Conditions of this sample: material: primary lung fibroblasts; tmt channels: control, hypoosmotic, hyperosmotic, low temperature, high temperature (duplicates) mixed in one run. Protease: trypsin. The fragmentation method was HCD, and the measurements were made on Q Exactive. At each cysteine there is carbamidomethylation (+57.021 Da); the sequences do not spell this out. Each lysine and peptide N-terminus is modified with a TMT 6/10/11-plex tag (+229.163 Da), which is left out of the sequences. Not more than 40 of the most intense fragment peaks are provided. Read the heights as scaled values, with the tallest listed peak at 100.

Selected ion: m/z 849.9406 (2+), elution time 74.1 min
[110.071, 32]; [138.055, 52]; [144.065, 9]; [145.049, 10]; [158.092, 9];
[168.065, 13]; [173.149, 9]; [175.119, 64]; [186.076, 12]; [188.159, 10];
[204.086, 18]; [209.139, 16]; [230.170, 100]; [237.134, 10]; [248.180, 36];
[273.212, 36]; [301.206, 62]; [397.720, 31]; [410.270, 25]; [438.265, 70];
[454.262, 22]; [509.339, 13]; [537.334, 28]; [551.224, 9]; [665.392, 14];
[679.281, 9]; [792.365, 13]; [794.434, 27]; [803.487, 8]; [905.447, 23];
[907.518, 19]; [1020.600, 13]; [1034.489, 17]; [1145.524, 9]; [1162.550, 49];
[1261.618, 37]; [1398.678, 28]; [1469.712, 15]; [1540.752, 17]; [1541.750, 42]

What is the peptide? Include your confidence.
AHVQELLQCSER
Est. probability: 0.99

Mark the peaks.
175.119 -> y1 +R, 551.224 -> y4 +CSE, 679.281 -> y5 +Q, 792.365 -> y6 +L, 905.447 -> y7 +L, 1034.489 -> y8 +E, 1162.550 -> y9 +Q, 1261.618 -> y10 +V, 1398.678 -> y11 +H, 301.206 -> b1 +A, 438.265 -> b2 +H, 537.334 -> b3 +V, 665.392 -> b4 +Q, 794.434 -> b5 +E, 907.518 -> b6 +L, 454.262 -> b6^2+, 1020.600 -> b7 +L, 158.092 -> y1-NH3, 1145.524 -> y9-NH3, 273.212 -> a1, 410.270 -> a2, 509.339 -> a3, 209.139 -> int. HV-CO, 237.134 -> int. HV, 110.071 -> imm H, 230.170 -> tag ion

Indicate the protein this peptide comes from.
FYVE and coiled-coil domain-containing protein 1 (Fyco1, Q8VDC1), residues 799 to 810.

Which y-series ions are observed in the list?
y1, y4, y5, y6, y7, y8, y9, y10 and y11.

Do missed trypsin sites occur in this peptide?
None were missed.

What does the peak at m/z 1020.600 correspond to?
m/z 1020.600 is assigned as b7, that is, the first 7 residues (AHVQELL), charge 1+.